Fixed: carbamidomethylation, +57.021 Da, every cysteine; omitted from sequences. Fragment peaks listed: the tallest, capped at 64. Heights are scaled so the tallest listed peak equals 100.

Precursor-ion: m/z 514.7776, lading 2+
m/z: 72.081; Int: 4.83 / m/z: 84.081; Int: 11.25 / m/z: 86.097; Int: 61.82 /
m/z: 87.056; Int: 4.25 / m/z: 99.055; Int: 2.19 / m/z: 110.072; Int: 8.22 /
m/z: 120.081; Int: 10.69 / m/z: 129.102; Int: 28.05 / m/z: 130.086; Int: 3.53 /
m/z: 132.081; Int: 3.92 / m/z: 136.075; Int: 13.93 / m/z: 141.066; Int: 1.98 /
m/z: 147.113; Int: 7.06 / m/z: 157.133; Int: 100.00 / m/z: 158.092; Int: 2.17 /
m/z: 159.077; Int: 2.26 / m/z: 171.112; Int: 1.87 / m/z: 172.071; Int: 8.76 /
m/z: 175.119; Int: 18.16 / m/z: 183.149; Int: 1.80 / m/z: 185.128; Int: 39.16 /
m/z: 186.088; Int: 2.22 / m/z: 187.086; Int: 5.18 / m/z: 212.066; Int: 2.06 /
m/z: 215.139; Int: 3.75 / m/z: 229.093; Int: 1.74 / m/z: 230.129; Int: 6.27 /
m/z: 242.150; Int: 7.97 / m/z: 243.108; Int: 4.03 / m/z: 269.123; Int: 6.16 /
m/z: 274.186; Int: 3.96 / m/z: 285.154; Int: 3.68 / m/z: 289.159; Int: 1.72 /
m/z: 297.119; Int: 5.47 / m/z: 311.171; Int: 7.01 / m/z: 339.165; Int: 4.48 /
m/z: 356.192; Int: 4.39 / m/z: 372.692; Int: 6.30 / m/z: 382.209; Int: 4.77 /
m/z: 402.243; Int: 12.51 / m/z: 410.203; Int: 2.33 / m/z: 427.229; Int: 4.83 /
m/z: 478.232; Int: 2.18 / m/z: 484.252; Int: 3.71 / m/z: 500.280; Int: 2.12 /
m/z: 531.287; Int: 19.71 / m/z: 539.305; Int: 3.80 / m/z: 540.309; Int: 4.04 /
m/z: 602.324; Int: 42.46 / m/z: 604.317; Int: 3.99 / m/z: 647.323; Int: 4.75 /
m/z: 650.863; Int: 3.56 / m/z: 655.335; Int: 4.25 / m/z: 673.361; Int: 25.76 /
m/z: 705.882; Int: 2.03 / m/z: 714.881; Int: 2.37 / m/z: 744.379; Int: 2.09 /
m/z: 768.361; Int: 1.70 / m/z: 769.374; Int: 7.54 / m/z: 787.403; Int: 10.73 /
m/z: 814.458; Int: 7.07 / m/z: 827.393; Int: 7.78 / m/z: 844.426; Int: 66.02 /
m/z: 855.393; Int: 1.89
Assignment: ALGNAAEQVR (prob. 99%)
Modifications: none
Calculated mass: 1027.5411 Da
Explained intensity: 70%
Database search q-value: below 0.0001
From protein: Microtubule-actin cross-linking factor 1 (A0A7M7Q4I4)
Residues: 6569-6578
Organism: Nasonia vitripennis
Measured neutral mass: 1027.541 Da
Residues whose order the peaks leave open: A1-L2
Marked peaks:
Imm-V	72.081
Imm-L/I	86.097
Imm-N	87.056
a2	157.133
y1-NH3	158.092
int. LG	171.112
int. GN	172.071
y1	175.119
b2	185.128
int. NA	186.088
b3	242.150
int. GNA	243.108
y2	274.186
int. LGN	285.154
b4-NH3	339.165
b4	356.192
y3	402.243
b5-NH3	410.203
b5	427.229
y4	531.287
y5	602.324
y6	673.361
y7	787.403
y8-NH3	827.393
y8	844.426

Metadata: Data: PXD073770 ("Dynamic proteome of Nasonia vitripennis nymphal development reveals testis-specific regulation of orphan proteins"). The sample was prepared from Nasonia vitripennis. Tissues crushed in liquid nitrogen, lysed in PBS with 0.1% SDS and protease inhibitors; 15 µg short-run SDS-PAGE, single band in-gel reduced, alkylated, trypsin-digested; label-free nanoLC-MS/MS on Q Exactive HF. Digestion: trypsin. Analysis was carried out on Q Exactive HF.